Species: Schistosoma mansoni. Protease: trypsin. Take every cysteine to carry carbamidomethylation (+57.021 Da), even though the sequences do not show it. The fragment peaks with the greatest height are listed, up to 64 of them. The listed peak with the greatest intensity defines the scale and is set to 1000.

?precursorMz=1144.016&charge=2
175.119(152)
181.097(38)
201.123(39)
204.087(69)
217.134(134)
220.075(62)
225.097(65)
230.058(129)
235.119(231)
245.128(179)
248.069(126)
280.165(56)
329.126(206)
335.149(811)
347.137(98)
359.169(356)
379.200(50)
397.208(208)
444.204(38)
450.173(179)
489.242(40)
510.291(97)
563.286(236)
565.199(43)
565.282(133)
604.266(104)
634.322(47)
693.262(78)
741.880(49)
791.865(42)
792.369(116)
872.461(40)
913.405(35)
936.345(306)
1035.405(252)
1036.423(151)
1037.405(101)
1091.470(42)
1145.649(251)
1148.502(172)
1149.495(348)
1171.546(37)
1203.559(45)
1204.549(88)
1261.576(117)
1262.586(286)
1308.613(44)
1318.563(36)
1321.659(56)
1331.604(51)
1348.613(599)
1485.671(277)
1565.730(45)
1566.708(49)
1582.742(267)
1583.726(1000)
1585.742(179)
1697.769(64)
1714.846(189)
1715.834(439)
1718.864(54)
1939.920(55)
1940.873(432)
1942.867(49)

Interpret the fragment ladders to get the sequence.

The 2+ precursor ion, m/z 1144.016, has neutral mass 2286.017 Da.

The y ions, taken from the C-terminus, build up from water plus a proton (19.018):
y1 175.119: +156.101 = R
y2 335.149: +160.030 = C(+57.02)
y3 450.173: +115.024 = D
y4 565.199: +115.026 = D
y5 693.262: +128.063 = Q
y7 936.345: +243.083 = a gap, perhaps D + Q, or E + N, or G + W
y8 1035.405: +99.060 = V
y9 1148.502: +113.097 = L/I
y10 1261.576: +113.074 = L/I
y11 1348.613: +87.037 = S
y12 1485.671: +137.058 = H
y13 1582.742: +97.071 = P
Intact peptide (MH+) less the final y ion: 704.28 = residues not identified by this step

b ions read from the N-terminal end; the starting point is a proton (1.007):
b2 248.069: +247.062 = a gap, perhaps C(+57.02) + S
b3 347.137: +99.068 = V

Between the cleavages of b 347.137 and y 1582.742, by the precursor mass: 358.15 = residues not identified by this step

Reading, N- to C-terminus: [247.062]V[358.15]PHSLLV[243.083]QDDCR (unresolved stretches are given as masses). Leu and Ile weigh the same, so both are written L.

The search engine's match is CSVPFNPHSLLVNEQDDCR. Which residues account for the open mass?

247.062 Da is C(cam)S, whose residues add up to 247.063.
358.15 Da is PFN, whose residues add up to 358.164.
243.083 Da is NE, whose residues add up to 243.086.
Calculated mass 2286.016 Da; observed 2286.017 Da.

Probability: 99%
Explained peaks: 175.119 = y1+; 201.123 = int. SL; 217.134 = int. PF-CO; 220.075 = a2+; 225.097 = int. HS; 230.058 = b2-H2O+; 235.119 = int. PH; 245.128 = int. PF; 248.069 = b2+; 329.126 = b3-H2O+; 335.149 = y2+; 347.137 = b3+; 359.169 = int. PFN; 450.173 = y3+; 565.199 = y4+; 693.262 = y5+; 791.865 = y13++; 913.405 = y15-H2O++; 936.345 = y7+; 1035.405 = y8+; 1148.502 = y9+; 1261.576 = y10+; 1348.613 = y11+; 1485.671 = y12+; 1582.742 = y13+; 1940.873 = y16+